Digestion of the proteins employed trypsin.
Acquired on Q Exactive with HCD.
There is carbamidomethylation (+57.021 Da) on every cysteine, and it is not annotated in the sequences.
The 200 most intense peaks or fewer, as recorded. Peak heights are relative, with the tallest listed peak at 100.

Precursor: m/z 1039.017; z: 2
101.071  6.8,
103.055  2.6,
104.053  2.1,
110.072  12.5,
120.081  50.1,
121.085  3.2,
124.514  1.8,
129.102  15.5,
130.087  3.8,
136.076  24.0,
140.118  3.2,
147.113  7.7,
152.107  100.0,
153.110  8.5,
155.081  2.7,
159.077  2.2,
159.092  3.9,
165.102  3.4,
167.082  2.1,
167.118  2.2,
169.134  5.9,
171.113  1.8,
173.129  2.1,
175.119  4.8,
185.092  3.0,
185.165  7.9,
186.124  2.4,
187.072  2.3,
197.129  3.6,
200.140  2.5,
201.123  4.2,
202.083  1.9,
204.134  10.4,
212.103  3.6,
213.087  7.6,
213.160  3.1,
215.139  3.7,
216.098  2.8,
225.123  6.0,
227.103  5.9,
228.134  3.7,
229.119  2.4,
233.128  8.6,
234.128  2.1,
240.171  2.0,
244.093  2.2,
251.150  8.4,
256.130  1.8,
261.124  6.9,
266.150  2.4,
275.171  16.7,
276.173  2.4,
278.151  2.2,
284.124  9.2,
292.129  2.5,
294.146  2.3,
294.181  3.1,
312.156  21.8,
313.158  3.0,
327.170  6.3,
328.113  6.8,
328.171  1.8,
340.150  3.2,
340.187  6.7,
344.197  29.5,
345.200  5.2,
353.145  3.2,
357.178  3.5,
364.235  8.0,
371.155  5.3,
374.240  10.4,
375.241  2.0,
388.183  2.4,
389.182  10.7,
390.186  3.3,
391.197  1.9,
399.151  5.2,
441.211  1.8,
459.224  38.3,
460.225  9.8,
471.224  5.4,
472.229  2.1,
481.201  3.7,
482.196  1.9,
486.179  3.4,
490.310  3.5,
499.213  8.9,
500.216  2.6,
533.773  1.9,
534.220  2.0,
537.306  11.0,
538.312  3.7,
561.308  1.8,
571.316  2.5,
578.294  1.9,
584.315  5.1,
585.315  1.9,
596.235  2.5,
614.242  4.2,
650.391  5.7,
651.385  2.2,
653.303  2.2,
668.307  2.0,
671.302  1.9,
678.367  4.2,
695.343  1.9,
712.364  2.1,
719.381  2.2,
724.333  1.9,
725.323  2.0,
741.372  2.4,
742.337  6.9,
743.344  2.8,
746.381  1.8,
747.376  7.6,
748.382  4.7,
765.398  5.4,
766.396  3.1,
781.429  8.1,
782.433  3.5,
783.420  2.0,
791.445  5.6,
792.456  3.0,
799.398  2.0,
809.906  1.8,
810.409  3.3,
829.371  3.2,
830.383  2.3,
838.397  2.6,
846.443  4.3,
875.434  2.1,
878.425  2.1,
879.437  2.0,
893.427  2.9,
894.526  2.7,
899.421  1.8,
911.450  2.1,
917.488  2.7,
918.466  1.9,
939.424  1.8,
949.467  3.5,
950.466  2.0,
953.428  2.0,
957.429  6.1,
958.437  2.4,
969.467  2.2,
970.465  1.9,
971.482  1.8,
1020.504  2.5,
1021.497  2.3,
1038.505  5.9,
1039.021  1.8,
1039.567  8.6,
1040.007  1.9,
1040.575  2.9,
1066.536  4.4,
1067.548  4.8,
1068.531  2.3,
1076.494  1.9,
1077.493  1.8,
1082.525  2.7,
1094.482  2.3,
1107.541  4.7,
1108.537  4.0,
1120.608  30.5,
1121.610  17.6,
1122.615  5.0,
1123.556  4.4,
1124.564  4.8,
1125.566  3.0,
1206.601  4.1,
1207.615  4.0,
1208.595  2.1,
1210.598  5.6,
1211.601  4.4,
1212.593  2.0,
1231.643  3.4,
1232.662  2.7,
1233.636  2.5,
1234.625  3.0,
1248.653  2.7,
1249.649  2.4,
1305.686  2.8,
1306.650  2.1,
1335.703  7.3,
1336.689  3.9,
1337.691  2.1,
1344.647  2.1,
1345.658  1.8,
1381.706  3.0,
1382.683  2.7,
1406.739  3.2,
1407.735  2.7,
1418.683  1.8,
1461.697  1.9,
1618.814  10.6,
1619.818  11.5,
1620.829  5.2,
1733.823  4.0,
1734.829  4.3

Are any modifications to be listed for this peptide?
Yes, report crotonylation on K2.

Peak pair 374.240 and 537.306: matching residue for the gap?
Peak-to-peak difference 163.066; matches tyrosine (Y), residue mass 163.063.

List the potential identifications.
FK(+68.03)DPDASQPEIMLYVAGK (very high)

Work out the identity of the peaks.
imm(F) at 120.081, b3 at 459.224, y10 at 1120.608, b2 at 344.197, imm(Y) at 136.076, y10 13C at 1121.610, y3 at 275.171, y1-H2O at 129.102, y15 13C at 1619.818, y5 at 537.306, y15 at 1618.814, y4 at 374.240, y2 at 204.134, b3 13C at 460.225, int PDA at 284.124, int PDASQ at 499.213, y7 at 781.429, y1 at 147.113, int PEIMLY at 747.376, y12 at 1335.703, b6 at 742.337, int DPD at 328.113, imm(Q) at 101.071, int PEI at 340.187, b2-NH3 at 327.170, b8 at 957.429, y6 at 650.391, int PEIM at 471.224, int PDAS at 371.155, int DPDA at 399.151, b2 13C at 345.200, y15 13C2 at 1620.829, int PEIML at 584.315, y10 13C2 at 1122.615, int PEIMLY 13C at 748.382, y16 13C at 1734.829, y16 at 1733.823, y1-NH3 at 130.087, y5 13C at 538.312, int VAG at 228.134, y7 13C at 782.433, y11-NH3 at 1231.643, y15^2 13C at 810.409, imm(F) 13C at 121.085, y13 at 1406.739, b7 at 829.371, b15-NH3^2 at 893.427, b6 13C at 743.344, y13 13C at 1407.735, y11 at 1248.653, int PDASQ 13C at 500.216, b8 13C at 958.437, y3 13C at 276.173, y11 13C at 1249.649, y2-H2O at 186.124, b5-H2O at 653.303, int PEIM 13C at 472.229, imm(M) at 104.053, y4 13C at 375.241, b6-NH3 at 725.323, int PEIML 13C at 585.315, b6-H2O at 724.333, b5 at 671.302, int YVAG at 391.197, b3-H2O at 441.211, b2-NH3 13C at 328.171, precursor^2 at 1039.021, b8-H2O at 939.424, y15^2 at 809.906

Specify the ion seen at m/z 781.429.
The peak at m/z 781.429 is assigned to y7, which represents the last 7 residues (MLYVAGK), charge 1+.

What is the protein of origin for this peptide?
Low-affinity putrescine importer PlaP (plaP, P0AA48), residues 266 to 283.

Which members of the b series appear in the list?
b2, b3, b5, b6, b7 and b8.

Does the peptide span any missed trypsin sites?
Zero.